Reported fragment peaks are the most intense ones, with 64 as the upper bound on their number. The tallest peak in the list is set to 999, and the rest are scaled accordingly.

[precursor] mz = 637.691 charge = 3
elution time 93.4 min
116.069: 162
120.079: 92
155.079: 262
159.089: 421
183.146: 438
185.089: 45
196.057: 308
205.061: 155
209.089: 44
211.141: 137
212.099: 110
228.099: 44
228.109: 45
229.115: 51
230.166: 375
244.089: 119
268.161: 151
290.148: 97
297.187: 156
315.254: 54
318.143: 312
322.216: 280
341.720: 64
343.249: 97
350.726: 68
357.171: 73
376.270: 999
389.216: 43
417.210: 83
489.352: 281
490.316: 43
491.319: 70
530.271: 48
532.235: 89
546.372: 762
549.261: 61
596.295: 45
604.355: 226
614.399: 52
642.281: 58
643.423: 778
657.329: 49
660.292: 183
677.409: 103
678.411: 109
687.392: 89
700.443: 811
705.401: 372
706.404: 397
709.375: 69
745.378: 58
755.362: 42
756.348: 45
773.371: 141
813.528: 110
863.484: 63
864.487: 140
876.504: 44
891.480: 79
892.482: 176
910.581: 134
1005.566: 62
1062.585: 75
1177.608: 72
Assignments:
  376.270 y1 +K[TMT6plex]
  489.352 y2 +I
  546.372 y3 +G
  643.423 y4 +P
  322.216 y4++
  700.443 y5 +G
  350.726 y5++
  813.528 y6 +L
  910.581 y7 +P
  205.061 b2 +M[Oxidation]G
  318.143 b3 +L
  417.210 b4 +V
  532.235 b5 +D
  660.292 b6 +Q
  773.371 b7 +L
  596.295 b6-CH4SO
  642.281 b6-H2O
  709.375 b7-CH4SO
  755.362 b7-H2O
  756.348 b7-NH3
  290.148 a3
  389.216 a4
  745.378 a7
  155.079 internal GP
  183.146 internal PL-CO
  211.141 internal PL
  212.099 internal GPG
  229.115 internal VE
  244.089 internal DQ
  268.161 internal PLG
  357.171 internal DQL
  230.166 whole tag
Peptide call: M[Oxidation]GLVDQLVEPLGPGIK[TMT6plex]
Estimated probability: 99%
Other possibilities: none found
Modifications: oxidation on M1 and a TMT 6/10/11-plex tag on K16; Elemental formula: C83[13C]4H148N19[15N]O25S; Calculated monoisotopic mass: 1910.0750 Da; Intensity explained: 66%; Bonds covered: 13 of 15; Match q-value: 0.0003; Protein match: Trifunctional enzyme subunit alpha, mitochondrial (Hadha, Q8BMS1); Position in protein: 215-230; Organism: Mus musculus; Neutral mass: 1910.051 Da; Order not shown by the fragments: M1-G2, V8-E9

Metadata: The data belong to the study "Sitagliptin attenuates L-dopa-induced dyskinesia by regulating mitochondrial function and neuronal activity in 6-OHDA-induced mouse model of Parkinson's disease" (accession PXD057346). Sample: Mus musculus. The sample: run type: fraction series; material: striatum; mixed conditions: vehicle + L-dopa and sitagliptin + L-dopa; fraction: fraction 01. The peptides come from proteins digested with trypsin. Spectra were acquired by HCD fragmentation; the instrument was Orbitrap Exploris 240.